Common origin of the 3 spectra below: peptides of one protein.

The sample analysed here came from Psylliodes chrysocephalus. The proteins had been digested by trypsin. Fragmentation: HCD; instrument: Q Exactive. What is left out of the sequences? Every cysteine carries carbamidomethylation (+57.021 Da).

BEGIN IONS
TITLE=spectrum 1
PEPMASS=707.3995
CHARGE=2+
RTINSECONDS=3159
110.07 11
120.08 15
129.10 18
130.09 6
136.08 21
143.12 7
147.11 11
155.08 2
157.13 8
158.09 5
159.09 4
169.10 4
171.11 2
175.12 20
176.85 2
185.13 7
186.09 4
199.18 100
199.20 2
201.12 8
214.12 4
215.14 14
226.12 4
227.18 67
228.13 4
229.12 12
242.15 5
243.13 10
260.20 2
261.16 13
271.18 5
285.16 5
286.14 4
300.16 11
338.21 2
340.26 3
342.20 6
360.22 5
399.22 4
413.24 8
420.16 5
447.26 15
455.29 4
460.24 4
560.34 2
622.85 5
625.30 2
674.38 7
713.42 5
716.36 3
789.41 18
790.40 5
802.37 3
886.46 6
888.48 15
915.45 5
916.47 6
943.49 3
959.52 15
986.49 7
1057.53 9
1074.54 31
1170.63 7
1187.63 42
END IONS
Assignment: IIIDAVN(deam)NLSVNK (fairly high)
Peak assignments: 129.10 (y1-H2O), 130.09 (y1-NH3), 143.12 (int AV-CO), 147.11 (y1), 171.11 (int AV), 199.18 (a2), 201.12 (int LS), 214.12 (int VN), 227.18 (b2), 228.13 (int NL), 229.12 (int ID), 261.16 (y2), 286.14 (int DAV), 300.16 (int IDA), 340.26 (b3), 342.20 (int IID), 360.22 (y3), 399.22 (int IDAV), 413.24 (int IIDA), 447.26 (y4), 455.29 (b4), 560.34 (y5), 674.38 (y6), 789.41 (y7), 888.48 (y8), 959.52 (y9), 1057.53 (y10-NH3), 1074.54 (y10), 1187.63 (y11)

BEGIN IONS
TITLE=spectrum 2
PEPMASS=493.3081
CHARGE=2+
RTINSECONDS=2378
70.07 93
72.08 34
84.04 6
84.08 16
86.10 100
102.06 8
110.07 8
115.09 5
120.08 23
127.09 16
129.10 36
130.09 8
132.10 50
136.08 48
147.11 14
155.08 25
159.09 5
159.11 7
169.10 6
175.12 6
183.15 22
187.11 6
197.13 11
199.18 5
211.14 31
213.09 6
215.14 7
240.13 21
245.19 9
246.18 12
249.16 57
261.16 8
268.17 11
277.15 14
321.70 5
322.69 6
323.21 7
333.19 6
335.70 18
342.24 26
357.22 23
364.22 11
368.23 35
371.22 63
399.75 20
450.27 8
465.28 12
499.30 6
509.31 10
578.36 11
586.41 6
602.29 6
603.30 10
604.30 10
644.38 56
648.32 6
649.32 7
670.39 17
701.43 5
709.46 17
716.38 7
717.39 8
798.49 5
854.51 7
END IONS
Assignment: YIKPAAPLL (fairly high)
Peak assignments: 70.07 (immonium P), 84.08 (immonium K-NH3), 86.10 (immonium L/I), 132.10 (y1), 136.08 (immonium Y), 169.10 (int PA), 183.15 (int PL-CO), 211.14 (int PL), 240.13 (int PAA), 245.19 (y2), 249.16 (a2), 277.15 (b2), 322.69 (b6^2), 342.24 (y3), 368.23 (int KPAA), 371.22 (b7^2), 450.27 (int PAAPL), 644.38 (b6), 709.46 (y7), 854.51 (b8)

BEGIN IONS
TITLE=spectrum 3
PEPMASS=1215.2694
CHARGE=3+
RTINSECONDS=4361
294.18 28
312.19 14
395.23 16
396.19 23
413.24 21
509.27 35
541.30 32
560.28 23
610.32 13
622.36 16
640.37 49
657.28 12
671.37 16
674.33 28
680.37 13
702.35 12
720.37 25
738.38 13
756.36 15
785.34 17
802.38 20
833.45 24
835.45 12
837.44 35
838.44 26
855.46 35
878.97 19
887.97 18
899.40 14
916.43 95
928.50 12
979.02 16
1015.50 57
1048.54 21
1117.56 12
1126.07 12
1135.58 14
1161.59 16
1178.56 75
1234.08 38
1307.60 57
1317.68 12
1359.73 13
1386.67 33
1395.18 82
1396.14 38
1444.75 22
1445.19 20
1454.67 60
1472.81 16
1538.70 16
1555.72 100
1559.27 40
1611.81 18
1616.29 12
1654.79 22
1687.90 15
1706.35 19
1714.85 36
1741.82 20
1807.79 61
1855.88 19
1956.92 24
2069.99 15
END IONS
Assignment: NTPTITQVPGDHLSIITNSVTFEYVNQNHYQI (high)
Peak assignments: 294.18 (int PTI-H2O), 312.19 (int PTI), 396.19 (b4-H2O), 413.24 (int TPTI), 509.27 (b5-H2O), 541.30 (int PTITQ), 560.28 (y4), 610.32 (b6-H2O), 640.37 (int PTITQV), 674.33 (y5), 738.38 (b7-H2O), 802.38 (y6), 835.45 (b16-H2O^2), 837.44 (b8-H2O), 838.44 (b8-NH3), 855.46 (b8), 899.40 (y7-NH3), 916.43 (y7), 1015.50 (y8), 1178.56 (y9), 1307.60 (y10), 1386.67 (y24-NH3^2), 1395.18 (y24^2), 1454.67 (y11), 1538.70 (y12-NH3), 1555.72 (y12), 1559.27 (y27^2), 1654.79 (y13), 1687.90 (b16), 1706.35 (y30-NH3^2), 1714.85 (y30^2), 1741.82 (y14), 1855.88 (y15), 1956.92 (y16), 2069.99 (y17)

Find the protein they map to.
Uncharacterized protein (PSYICH_LOCUS14928, A0A9P0GMS7).